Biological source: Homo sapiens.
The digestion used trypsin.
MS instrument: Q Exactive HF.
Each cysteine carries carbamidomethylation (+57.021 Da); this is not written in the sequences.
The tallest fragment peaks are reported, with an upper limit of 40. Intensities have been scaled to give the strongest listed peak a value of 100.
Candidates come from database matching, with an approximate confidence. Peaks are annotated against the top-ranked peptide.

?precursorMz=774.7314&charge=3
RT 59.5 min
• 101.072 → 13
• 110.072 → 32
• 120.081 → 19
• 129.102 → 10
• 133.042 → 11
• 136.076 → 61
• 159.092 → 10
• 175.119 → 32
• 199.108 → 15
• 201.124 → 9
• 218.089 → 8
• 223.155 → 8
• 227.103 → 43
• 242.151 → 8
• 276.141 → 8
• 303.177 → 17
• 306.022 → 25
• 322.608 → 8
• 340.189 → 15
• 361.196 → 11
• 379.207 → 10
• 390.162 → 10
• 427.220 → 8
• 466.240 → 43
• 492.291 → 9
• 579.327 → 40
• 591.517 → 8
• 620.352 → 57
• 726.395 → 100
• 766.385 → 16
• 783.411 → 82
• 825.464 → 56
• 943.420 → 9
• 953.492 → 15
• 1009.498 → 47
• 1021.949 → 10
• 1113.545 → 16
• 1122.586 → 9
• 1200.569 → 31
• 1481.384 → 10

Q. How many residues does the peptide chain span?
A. The peptide has 18 residues.

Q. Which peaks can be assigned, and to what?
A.
y1 175.12
y2 303.18
y3 466.24
y4 579.33
y5 726.40
y6 825.46
y8 1113.55
y9 1200.57
b3 379.21
b4 492.29
b5 620.35
b6 783.41
b8 1009.50
b9 1122.59
b3-H2O 361.20
b6-NH3 766.39
a2 223.16
PE-CO internal 199.11
LS internal 201.12
PE internal 227.10
LQ internal 242.15
YPE internal 390.16
PELS internal 427.22
Imm-Q 101.07
Imm-H 110.07
Imm-F 120.08
Imm-C(cam) 133.04
Imm-Y 136.08

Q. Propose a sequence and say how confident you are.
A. {"HLQLQYPELSCQVFLYQR": "secure, 99%"}